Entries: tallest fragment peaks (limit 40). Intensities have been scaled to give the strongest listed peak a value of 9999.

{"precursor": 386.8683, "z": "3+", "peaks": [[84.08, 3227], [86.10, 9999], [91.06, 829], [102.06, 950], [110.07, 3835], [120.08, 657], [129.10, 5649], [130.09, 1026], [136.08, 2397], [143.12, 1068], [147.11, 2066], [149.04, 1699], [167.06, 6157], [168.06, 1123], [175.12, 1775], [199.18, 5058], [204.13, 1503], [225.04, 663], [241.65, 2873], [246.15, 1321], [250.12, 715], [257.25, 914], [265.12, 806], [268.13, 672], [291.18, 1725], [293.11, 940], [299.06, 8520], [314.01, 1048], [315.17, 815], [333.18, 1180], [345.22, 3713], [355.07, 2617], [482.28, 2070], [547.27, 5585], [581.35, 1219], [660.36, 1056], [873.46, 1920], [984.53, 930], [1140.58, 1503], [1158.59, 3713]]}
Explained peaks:
m/z 175.12: y1 +R
m/z 246.15: y2 +A
m/z 345.22: y3 +V
m/z 482.28: y4 +H
m/z 241.65: y4^2
m/z 581.35: y5 +V
m/z 291.18: y5^2
m/z 873.46: y7 +YE
m/z 268.13: b2-H2O
m/z 102.06: a1
m/z 1158.59: prec
m/z 110.07: imm. H
m/z 136.08: imm. Y
Possible peptides:
#1 EK(fo)YEVHVAR, 0.80
#2 (fo)-EKYEVHVAR, 0.10
Positional isomers that this scan does not fully resolve.
Protein match: Endothelin-converting enzyme/putative endopeptidase (SAMN05444388_108136, A0A1M5RHI3)
Position in protein: 214-222
Precursor neutral mass: 1157.583 Da

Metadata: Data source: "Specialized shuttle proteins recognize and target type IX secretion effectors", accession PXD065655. Organism of origin: Flavobacterium johnsoniae. Cells cross-linked with DSSO, lysed in DDM, anti-GFP agarose pull-down, short SDS-PAGE stacking, in-gel trypsin digest; nanoLC C18 50 cm, Q Exactive Plus, data-dependent top-10 HCD, label-free quantification. Sample conditions: strain: CJ1827 (streptomycin-resistant derivative of ATCC 17061); material: cell lysate; medium: Casitone Yeast Extract (CYE); extract: anti-GFP co-immunoprecipitation after DSSO cross-linking. Protease used: trypsin. Spectra from Q Exactive Plus. Fragment m/z values are singly charged equivalents where a charge could be assigned, and as recorded otherwise.